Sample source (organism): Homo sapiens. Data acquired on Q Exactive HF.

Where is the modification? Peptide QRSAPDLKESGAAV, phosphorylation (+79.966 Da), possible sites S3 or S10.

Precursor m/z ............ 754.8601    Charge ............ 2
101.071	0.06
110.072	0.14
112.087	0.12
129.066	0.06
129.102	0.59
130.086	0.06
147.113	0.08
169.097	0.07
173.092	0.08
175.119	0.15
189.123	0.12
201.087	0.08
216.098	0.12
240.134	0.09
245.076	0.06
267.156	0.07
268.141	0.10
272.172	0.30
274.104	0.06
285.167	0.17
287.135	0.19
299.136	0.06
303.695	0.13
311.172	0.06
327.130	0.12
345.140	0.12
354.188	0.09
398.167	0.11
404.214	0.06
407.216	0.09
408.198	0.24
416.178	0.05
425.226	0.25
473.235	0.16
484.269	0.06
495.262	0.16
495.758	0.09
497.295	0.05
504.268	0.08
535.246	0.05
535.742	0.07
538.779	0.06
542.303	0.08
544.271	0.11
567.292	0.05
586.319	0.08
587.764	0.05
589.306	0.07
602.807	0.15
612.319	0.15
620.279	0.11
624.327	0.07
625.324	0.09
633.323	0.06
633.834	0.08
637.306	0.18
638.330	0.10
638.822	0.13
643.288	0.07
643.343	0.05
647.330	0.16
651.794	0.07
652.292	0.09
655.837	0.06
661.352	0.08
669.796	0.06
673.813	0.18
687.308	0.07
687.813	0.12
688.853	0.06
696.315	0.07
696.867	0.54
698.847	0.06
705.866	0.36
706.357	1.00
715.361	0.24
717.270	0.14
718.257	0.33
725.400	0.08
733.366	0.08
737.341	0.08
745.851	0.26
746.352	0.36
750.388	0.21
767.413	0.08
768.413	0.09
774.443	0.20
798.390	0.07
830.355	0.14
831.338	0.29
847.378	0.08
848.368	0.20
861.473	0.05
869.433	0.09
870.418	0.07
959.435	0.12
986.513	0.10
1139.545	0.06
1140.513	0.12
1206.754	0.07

The site turns out to be S3: QRS[+79.9663]APDLKESGAAV. The site that agrees with y8+ at 774.443, b7+ at 848.368 and y10+ at 986.513 is S3 and not S10.

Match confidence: 0.99
Marked peaks:
ion	m/z
a1+	101.071
immonium R-NH3	112.087
y2+	189.123
int SGA	216.098
b2-H2O+	267.156
b2-NH3+	268.141
int ESG	274.104
b2+	285.167
int SGAA	287.135
int ESGA	345.140
b3-H3PO4+	354.188
y5+	404.214
b7-NH3++	416.178
b4-H3PO4+	425.226
b9-H3PO4++	504.268
b10-H2O++	587.764
b6-H3PO4+	637.306
y7-H2O+	643.343
b13-H3PO4++	647.330
b12-H2O++	651.794
b12-NH3++	652.292
y7+	661.352
b13-H2O++	687.308
b13-NH3++	687.813
b13++	696.315
parent-H3PO4++	705.866
b6-H2O+	717.270
b6-NH3+	718.257
parent-H2O++	745.851
parent-NH3++	746.352
b7-H3PO4+	750.388
y8+	774.443
b7-H2O+	830.355
b7-NH3+	831.338
b7+	848.368
b8-NH3+	959.435
y10+	986.513